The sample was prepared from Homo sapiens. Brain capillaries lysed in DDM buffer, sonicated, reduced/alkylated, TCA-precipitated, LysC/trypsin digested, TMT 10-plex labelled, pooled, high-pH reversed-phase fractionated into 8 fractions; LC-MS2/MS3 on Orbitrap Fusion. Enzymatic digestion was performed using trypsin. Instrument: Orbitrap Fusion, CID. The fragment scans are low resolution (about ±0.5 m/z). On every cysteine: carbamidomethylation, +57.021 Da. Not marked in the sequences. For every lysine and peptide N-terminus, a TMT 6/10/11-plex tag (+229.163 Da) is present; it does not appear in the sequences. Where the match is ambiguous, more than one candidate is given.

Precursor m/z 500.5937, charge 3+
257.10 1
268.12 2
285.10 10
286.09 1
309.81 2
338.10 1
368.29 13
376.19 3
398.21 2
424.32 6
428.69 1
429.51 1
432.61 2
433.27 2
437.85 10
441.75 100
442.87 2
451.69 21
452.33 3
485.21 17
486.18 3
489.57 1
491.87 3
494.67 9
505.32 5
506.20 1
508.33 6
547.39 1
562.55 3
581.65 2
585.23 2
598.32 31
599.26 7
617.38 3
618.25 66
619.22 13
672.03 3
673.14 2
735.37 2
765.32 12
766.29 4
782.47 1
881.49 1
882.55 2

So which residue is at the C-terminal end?
R (arginine).

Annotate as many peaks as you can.
| m/z | ion |
|---|---|
| 485.21 | y3 |
| 598.32 | y4 |
| 368.29 | y5^2 |
| 441.75 | y6^2 |
| 618.25 | b3 |
| 765.32 | b4 |
| 451.69 | b5^2 |
| 508.33 | b6^2 |
| 581.65 | b7^2 |
| 494.67 | precursor-H2O^3 |
| 486.18 | y3+i |
| 599.26 | y4+i |
| 619.22 | b3+i |
| 766.29 | b4+i |

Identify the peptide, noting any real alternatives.
CLDFHLFYR - very strong

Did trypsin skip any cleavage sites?
None.

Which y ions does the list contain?
y3, y4, y5 and y6.